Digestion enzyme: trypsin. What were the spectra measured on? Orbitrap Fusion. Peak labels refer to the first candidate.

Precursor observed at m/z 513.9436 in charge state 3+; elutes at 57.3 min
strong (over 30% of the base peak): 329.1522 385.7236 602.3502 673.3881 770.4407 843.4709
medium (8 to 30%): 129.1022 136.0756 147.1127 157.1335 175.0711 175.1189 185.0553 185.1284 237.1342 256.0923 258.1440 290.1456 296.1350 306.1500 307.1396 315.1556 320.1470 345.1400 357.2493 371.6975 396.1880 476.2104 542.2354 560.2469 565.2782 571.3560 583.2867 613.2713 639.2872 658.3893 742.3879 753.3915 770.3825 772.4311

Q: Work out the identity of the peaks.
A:
- y1-H2O, 129.1022
- Y immonium, 136.0756
- y1, 147.1127
- b3, 296.1350
- b6-H2O^2, 320.1470
- b6^2, 329.1522
- y3, 357.2493
- y8^2, 385.7236
- b5-H2O, 542.2354
- b5, 560.2469
- b12-H2O^2, 583.2867
- y6, 602.3502
- b6-H2O, 639.2872
- y7, 673.3881
- a7, 742.3879
- b7, 770.3825
- y8, 770.4407

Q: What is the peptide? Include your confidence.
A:
* TGHYTPIPAGSTPLK - 0.99

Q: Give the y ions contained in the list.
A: y1, y3, y6, y7 and y8.